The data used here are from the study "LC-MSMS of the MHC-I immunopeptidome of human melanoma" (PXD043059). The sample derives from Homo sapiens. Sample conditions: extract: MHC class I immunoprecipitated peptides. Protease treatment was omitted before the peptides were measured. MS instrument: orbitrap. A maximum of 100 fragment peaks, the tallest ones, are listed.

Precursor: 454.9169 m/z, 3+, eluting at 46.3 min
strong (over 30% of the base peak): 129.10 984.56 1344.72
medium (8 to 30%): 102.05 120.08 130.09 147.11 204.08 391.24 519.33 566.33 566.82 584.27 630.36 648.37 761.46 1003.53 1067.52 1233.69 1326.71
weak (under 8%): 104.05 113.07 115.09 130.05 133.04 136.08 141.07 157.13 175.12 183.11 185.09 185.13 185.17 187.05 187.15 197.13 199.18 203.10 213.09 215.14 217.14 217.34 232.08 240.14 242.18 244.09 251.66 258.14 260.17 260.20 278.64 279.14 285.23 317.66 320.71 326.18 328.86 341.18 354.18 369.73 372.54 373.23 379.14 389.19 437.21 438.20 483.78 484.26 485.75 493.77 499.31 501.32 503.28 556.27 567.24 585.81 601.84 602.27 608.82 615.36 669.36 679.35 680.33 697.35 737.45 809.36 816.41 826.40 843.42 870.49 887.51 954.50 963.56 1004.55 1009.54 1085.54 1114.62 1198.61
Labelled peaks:
| m/z | ion |
|---|---|
| 147.11 | y1 +K |
| 260.20 | y2 +L |
| 391.24 | y3 +M |
| 519.33 | y4 +K |
| 260.17 | y4++ |
| 648.37 | y5 +E |
| 761.46 | y6 +L |
| 1004.55 | y8 +NE |
| 566.82 | y9++ +K |
| 1233.69 | y10 +T |
| 602.27 | b5 |
| 608.82 | b10++ |
| 129.10 | y1-H2O |
| 130.09 | y1-NH3 |
| 242.18 | y2-H2O |
| 373.23 | y3-H2O |
| 501.32 | y4-H2O |
| 251.66 | y4-NH3++ |
| 630.36 | y5-H2O |
| 493.77 | y8-H2O++ |
| 1114.62 | y9-H2O |
| 213.09 | b2-H2O |
| 341.18 | b3-H2O |
| 584.27 | b5-H2O |
| 697.35 | b6-H2O |
| 826.40 | b7-H2O |
| 954.50 | b8-H2O |
| 1085.54 | b9-H2O |
| 1198.61 | b10-H2O |
| 102.05 | a1 |
| 203.10 | a2 |
| 389.19 | int EKM |
| 104.05 | M immonium |
Interpretation: ETKNELEKMLK (very strong)
PTMs: none
Chemical formula: C58H103N15O20S
Calculated mass: 1361.7225 Da
Bond coverage: 9 of 10
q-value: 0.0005
Precursor neutral mass: 1361.729 Da